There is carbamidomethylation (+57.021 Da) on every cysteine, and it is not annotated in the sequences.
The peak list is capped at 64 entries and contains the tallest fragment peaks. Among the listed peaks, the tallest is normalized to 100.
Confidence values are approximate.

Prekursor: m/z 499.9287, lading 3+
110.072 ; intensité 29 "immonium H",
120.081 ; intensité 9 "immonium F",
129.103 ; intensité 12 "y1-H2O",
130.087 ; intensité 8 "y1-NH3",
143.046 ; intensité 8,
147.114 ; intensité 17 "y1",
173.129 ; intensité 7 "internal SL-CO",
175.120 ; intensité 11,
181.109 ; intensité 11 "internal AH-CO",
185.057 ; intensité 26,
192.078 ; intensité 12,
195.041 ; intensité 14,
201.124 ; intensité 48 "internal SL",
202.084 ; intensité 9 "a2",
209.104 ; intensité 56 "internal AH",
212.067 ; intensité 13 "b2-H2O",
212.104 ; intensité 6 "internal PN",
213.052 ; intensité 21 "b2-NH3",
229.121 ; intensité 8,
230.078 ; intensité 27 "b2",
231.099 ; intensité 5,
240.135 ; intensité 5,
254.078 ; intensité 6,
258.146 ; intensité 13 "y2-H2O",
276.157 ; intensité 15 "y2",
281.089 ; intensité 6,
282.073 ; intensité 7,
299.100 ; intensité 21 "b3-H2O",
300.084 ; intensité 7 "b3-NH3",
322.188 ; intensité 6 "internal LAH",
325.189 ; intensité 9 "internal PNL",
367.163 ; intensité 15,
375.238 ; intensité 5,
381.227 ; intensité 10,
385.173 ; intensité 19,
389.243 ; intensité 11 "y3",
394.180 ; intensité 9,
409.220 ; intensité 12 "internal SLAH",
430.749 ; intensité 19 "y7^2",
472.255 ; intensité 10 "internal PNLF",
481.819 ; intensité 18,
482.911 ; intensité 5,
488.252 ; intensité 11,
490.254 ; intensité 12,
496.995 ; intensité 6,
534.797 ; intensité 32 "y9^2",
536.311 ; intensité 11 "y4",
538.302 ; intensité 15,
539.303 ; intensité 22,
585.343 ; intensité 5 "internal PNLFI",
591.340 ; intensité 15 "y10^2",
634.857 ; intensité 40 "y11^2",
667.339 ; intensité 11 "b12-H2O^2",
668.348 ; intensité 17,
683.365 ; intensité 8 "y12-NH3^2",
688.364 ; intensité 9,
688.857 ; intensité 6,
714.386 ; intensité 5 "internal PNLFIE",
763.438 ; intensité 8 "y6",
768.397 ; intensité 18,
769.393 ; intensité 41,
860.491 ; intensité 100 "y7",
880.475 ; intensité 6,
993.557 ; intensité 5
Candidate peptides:
  DNSLAHPNLFIEK (secure)
Mods: none
Chemical formula: C67H104N18O21
Mass error: +1.3 ppm
Matched intensity: 64%
Species: Homo sapiens

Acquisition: The origin of the sample is Homo sapiens. Frag. method: HCD.